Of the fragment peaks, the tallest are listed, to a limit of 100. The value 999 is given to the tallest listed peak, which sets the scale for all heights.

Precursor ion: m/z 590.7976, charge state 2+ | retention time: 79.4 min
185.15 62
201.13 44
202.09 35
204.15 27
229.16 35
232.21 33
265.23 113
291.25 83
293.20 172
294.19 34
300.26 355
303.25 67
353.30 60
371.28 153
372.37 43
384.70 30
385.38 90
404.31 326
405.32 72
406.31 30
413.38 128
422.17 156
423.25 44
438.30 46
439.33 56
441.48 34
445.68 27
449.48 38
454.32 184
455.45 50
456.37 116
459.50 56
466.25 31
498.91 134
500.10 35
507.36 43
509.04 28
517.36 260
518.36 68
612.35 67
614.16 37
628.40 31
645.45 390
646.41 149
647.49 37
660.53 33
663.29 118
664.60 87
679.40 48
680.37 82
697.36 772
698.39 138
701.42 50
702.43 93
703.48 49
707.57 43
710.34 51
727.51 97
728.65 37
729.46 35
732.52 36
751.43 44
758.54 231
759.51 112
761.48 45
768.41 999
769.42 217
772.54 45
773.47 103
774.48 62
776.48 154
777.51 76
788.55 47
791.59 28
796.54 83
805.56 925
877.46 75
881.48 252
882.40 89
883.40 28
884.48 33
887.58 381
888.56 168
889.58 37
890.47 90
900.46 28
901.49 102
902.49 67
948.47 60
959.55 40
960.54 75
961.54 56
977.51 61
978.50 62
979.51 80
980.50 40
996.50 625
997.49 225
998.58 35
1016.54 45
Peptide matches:
1. ALDLAQDYSGK, very strong
Mass error: +2.9 ppm
Intensity explained: 46%
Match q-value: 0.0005
Taxon: Bdellovibrio bacteriovorus
Measured neutral mass: 1179.581 Da
Residues the ladder does not order: A1-L2, G10-K11
Fragment ions: {"185.15": "b2", "204.15": "y2", "291.25": "y3", "300.26": "b3", "413.38": "b4", "454.32": "y4", "455.45": "y4 iso1", "456.37": "a5", "466.25": "b5-H2O", "498.91": "y9++", "612.35": "b6", "679.40": "y6-H2O", "680.37": "y6-NH3", "697.36": "y6", "698.39": "y6 iso1", "710.34": "b7-NH3", "727.51": "b7", "728.65": "b7 iso1", "768.41": "y7", "769.42": "y7 iso1", "881.48": "y8", "882.40": "y8 iso1", "890.47": "b8", "959.55": "b9-H2O", "960.54": "b9-NH3", "961.54": "b9-NH3 iso1", "977.51": "b9", "978.50": "y9-H2O", "979.51": "y9-NH3", "980.50": "y9-NH3 iso1", "996.50": "y9", "997.49": "y9 iso1", "1016.54": "b10-H2O"}

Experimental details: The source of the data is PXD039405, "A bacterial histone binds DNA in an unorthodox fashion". Recorded for this sample: organism: Bdellovibrio bacteriovorus; material: cells; extract: sucrose gradient top fraction (soluble cytosolic proteins); method: LTQ Orbitrap Velos, CID, 120 min stepped gradient. Peptides were produced with trypsin as the protease. Peptide fragmentation: CID. Fragment m/z values are accurate only to about 0.5.